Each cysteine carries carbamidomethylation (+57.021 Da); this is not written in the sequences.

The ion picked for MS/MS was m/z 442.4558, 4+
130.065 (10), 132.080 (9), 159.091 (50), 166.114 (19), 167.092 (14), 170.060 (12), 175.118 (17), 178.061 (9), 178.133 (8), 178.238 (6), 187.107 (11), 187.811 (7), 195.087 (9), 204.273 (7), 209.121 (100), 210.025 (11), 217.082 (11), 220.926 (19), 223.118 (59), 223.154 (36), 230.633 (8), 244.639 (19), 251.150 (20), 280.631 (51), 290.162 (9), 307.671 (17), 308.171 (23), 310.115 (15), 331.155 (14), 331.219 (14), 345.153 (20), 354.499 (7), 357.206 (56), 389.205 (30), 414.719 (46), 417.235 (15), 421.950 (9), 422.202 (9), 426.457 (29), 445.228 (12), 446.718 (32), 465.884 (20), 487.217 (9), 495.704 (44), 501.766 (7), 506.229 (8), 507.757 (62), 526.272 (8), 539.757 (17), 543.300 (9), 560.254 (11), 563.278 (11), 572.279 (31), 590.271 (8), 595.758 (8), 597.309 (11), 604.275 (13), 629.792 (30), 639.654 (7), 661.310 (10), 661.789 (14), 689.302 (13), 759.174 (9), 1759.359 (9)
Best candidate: HIGHDEWDVAM[Oxidation]ERR
How sure: confident
Runners-up: -
PTMs: oxidation on M11; Precursor mass error: -0.8 ppm; Measured neutral mass: 1765.794 Da
Annotated peaks:
130.065 10 none
132.080 9 none
159.091 50 immonium W
166.114 19 y2 2+
167.092 14 int. GH-CO
170.060 12 none
175.118 17 y1
178.061 9 none
178.133 8 none
178.238 6 none
187.107 11 none
187.811 7 none
195.087 9 int. GH
204.273 7 none
209.121 100 none
210.025 11 none
217.082 11 none
220.926 19 none
223.118 59 b4 2+
223.154 36 a2
230.633 8 y3 2+
244.639 19 none
251.150 20 b2
280.631 51 b5 2+
290.162 9 b3-H2O
307.671 17 none
308.171 23 b3
310.115 15 int. GHD
331.155 14 y5-NH3 2+
331.219 14 y2
345.153 20 b6 2+
354.499 7 none
357.206 56 y6-CH4SO 2+
389.205 30 y6 2+
414.719 46 y7-CH4SO 2+
417.235 15 a4
421.950 9 none
422.202 9 none
426.457 29 prec-CH4SO 4+
445.228 12 b4
446.718 32 y7 2+
465.884 20 none
487.217 9 y11 3+
495.704 44 b8 2+
501.766 7 none
506.229 8 y12 3+
507.757 62 y8-CH4SO 2+
526.272 8 none
539.757 17 y8 2+
543.300 9 y4-CH4SO
560.254 11 b5
563.278 11 none
572.279 31 y9-CH4SO 2+
590.271 8 y4-NH3
595.758 8 y9-NH3 2+
597.309 11 none
604.275 13 y9 2+
629.792 30 y10-CH4SO 2+
639.654 7 none
661.310 10 y5-NH3
661.789 14 y10 2+
689.302 13 b6
759.174 9 none
1759.359 9 none

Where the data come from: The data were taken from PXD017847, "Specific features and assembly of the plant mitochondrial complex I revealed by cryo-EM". The sample was sourced from Brassica oleracea var. botrytis. Structural study of plant mitochondrial complex I from cauliflower by cryo-electron microscopy, including the carbonic anhydrase domain and an assembly intermediate bound to GLDH. Shotgun proteomics of the purified complex I fraction was used to confirm its protein composition; a single run was deposited. Acquired on Q Exactive.